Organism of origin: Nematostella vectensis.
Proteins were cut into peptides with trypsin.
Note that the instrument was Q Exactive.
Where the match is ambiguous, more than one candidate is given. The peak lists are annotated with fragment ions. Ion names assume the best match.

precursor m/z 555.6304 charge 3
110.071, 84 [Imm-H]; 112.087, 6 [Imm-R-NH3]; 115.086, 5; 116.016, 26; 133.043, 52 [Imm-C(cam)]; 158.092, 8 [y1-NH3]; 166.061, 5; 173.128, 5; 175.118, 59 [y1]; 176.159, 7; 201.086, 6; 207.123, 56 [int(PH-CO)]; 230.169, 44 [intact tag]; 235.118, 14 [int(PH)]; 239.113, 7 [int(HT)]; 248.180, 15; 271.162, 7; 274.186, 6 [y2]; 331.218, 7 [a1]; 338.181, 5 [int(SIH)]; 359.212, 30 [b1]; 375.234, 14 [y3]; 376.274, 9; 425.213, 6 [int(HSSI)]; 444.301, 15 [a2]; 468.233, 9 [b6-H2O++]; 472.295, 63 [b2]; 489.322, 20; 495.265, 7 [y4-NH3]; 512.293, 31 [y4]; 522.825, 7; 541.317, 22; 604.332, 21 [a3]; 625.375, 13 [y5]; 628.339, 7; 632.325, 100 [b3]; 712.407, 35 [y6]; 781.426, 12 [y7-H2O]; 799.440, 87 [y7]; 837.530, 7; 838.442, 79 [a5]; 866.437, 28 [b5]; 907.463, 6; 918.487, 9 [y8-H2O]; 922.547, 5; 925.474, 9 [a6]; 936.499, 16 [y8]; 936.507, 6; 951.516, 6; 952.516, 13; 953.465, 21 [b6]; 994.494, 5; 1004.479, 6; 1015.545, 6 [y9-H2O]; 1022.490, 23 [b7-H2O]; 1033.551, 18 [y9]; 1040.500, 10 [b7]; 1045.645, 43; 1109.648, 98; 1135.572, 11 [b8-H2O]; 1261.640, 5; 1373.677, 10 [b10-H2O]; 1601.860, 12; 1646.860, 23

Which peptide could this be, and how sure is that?
[TMT6plex]-EIC[Carbamidomethyl]PHSSIHTVR
Conf.: 99%

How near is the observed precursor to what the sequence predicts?
That is an error of +1.6 ppm, since the calculated m/z is 555.6295.

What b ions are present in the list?
b1, b2, b3, b5, b6 and b7.